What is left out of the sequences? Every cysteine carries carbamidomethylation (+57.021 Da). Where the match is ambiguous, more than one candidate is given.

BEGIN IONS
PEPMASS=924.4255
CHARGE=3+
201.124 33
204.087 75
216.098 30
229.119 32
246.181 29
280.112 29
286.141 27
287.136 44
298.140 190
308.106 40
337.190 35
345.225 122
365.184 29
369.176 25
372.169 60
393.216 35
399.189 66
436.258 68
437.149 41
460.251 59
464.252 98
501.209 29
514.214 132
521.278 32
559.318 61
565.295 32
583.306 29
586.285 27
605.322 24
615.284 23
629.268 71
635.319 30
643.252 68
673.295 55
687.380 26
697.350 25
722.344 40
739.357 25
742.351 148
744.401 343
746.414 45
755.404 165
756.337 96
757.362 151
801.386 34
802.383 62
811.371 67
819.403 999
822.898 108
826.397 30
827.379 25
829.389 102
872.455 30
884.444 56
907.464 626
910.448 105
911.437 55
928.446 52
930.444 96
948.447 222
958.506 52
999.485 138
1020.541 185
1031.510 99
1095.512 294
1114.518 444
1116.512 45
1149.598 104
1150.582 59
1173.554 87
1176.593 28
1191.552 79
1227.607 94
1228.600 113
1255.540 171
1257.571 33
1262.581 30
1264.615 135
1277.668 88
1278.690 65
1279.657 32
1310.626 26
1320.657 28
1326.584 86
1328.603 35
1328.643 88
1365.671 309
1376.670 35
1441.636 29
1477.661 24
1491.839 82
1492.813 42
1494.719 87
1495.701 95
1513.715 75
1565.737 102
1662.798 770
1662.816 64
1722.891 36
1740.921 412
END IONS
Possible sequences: {"AYHEQLSVSEITSACFEPSNQM[Oxidation]VK": "almost certain"}
Mods: oxidation on M22
Mass error: -1.1 ppm
Measured neutral mass: 2770.255 Da
Stretches of unproven order: A1-H3, S9-S13, V23-K24
Peak annotations: {"246.181": "y(2)+", "372.169": "b(3)+", "393.216": "y(3)+", "437.149": "CFE internal", "501.209": "b(4)+", "521.278": "y(4)+", "629.268": "b(5)+", "635.319": "y(5)+", "673.295": "PSNQM[Oxidation]V internal", "722.344": "y(6)+", "742.351": "b(6)+", "755.404": "y(7)-CH4SO+", "801.386": "y(7)-H2O+", "802.383": "y(7)-NH3+", "811.371": "b(7)-H2O+", "819.403": "y(7)+", "829.389": "b(7)+", "884.444": "y(8)-CH4SO+", "910.448": "b(8)-H2O+", "928.446": "b(8)+", "930.444": "y(8)-H2O+", "948.447": "y(8)+", "1031.510": "y(9)-CH4SO+", "1095.512": "y(9)+", "1191.552": "y(21)-H2O++", "1255.540": "y(10)+", "1262.581": "y(11)-CH4SO+", "1326.584": "y(11)+"}

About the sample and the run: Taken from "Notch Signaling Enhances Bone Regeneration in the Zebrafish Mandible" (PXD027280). The sample originates from Danio rerio. The sample: material: regenerating mandible tissue. Protease: trypsin. Instrument = Q Exactive HF. Peaks come from MaxQuant's processed lists, in which most multiply charged fragments are given as 1+.